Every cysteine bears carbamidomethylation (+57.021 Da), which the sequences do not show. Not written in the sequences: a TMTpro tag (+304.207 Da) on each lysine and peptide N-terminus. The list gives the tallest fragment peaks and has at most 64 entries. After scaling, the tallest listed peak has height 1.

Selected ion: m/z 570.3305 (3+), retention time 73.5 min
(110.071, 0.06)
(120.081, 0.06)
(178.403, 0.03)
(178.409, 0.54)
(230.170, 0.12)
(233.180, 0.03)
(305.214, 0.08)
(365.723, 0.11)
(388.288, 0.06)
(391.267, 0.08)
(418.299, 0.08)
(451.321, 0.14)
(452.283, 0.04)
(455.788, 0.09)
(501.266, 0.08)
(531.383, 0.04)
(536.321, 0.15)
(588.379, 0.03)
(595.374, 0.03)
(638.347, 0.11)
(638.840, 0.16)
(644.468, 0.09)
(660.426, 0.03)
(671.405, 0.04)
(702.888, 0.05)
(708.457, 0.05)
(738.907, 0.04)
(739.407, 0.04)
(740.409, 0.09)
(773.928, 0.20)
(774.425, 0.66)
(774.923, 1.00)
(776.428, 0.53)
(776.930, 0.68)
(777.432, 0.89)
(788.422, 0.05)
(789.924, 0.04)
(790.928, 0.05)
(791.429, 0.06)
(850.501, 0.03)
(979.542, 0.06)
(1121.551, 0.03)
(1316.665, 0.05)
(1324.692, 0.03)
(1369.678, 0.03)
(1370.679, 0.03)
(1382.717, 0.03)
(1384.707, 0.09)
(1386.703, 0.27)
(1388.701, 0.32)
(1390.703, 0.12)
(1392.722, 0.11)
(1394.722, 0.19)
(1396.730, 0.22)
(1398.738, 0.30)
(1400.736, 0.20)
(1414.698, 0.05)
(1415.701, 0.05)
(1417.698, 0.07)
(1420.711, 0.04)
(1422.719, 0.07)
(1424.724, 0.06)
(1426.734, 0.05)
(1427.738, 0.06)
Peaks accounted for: y_1 +K = 451.32 | y_3 +SG = 595.37 | y_4 +I = 708.46 | y_7 2+ +VLE(+21.98) = 536.32 | b_1 +F = 452.28 | b_3 +GE = 638.35 | b_5 +VL = 850.50 | imm F = 120.08 | cleaved tag = 305.21
Candidates, best first:
  FGEVLEISGK + a sodium ion in place of a proton (+21.982 Da) (site open) (uncertain, 40%)
  anything else (uncertain, 60%)

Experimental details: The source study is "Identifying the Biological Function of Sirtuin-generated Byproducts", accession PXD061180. Material from Homo sapiens was analysed. Experimental condition: strain: HCT116; material: cell lysate; extract: soluble fraction after 48-58 °C heat gradient; multiplexed treatments: water control, O-acetyl-ADP-ribose, ADP-ribose, nicotinamide, NAD, AMP (1 mM each). Proteins were proteolysed with trypsin. Spectra from Orbitrap Fusion Lumos, fragmentation method HCD.